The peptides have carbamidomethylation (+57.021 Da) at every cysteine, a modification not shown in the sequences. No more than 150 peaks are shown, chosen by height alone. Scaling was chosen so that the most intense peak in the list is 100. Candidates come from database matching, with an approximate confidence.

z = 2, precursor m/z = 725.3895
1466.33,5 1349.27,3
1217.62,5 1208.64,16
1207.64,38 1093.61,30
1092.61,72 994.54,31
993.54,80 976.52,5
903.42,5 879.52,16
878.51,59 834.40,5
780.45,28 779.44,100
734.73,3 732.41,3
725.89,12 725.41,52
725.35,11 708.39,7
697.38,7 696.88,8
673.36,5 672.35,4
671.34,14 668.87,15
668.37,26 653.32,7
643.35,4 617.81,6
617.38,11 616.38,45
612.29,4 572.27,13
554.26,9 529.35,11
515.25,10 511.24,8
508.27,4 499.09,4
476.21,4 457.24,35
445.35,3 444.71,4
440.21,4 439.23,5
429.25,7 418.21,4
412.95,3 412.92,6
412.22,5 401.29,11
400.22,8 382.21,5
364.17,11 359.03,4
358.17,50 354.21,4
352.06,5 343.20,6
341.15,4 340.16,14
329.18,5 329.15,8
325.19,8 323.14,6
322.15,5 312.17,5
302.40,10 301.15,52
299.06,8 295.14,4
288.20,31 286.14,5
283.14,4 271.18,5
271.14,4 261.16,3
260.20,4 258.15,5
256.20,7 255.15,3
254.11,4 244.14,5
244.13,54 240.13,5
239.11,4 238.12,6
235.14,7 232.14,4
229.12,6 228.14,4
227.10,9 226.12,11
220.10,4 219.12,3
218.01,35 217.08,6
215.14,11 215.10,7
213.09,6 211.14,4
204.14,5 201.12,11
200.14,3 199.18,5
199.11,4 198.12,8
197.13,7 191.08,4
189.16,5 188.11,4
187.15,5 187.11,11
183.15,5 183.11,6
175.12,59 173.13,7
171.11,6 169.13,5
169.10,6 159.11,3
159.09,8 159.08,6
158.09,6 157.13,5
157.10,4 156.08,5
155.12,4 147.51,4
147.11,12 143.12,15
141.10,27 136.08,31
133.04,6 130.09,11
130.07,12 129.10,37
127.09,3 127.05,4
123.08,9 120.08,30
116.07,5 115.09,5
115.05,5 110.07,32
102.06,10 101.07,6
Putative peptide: K[GG]DVDVYSQILR (confidence 99%)
Modified residues: a diglycine remnant of ubiquitin on K1
Calculated monoisotopic mass: 1448.7623 Da
Precursor mass error: +1.5 ppm
Share of listed intensity explained: 48%
Bonds covered: 10 of 10
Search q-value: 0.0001
Measured neutral mass: 1448.764 Da
Ions assigned:
* 101.07 = immonium Q
* 136.08 = immonium Y
* 158.09 = y(1)-NH3
* 175.12 = y(1)
* 187.11 = internal DV-CO
* 188.11 = internal DV-CO 13C
* 215.10 = internal DV
* 271.18 = y(2)-NH3
* 288.20 = y(2)
* 329.18 = internal SQI
* 340.16 = b(2)-H2O
* 341.15 = b(2)-NH3
* 358.17 = b(2)
* 401.29 = y(3)
* 429.25 = a(3)
* 439.23 = b(3)-H2O
* 440.21 = b(3)-NH3
* 457.24 = b(3)
* 529.35 = y(4)
* 554.26 = b(4)-H2O
* 572.27 = b(4)
* 616.38 = y(5)
* 617.38 = y(5) 13C
* 653.32 = b(5)-H2O
* 671.34 = b(5)
* 779.44 = y(6)
* 780.45 = y(6) 13C
* 834.40 = b(6)
* 878.51 = y(7)
* 879.52 = y(7) 13C
* 903.42 = b(7)-H2O
* 976.52 = y(8)-NH3
* 993.54 = y(8)
* 994.54 = y(8) 13C
* 1092.61 = y(9)
* 1093.61 = y(9) 13C
* 1207.64 = y(10)
* 1208.64 = y(10) 13C

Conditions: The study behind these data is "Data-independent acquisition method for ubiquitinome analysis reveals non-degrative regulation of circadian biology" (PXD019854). Sample origin: Homo sapiens. Conditions of this sample: strain: U2OS; material: cells; treatment: MG132 (proteasome inhibitor); dose: 10 µM; time: 4 h; medium: DMEM with 10% fetal bovine serum; extract: diGly (K-ε-GG) antibody enrichment; fraction: pool P1. Peptides were generated by digestion with trypsin. These are HCD spectra acquired on Q Exactive.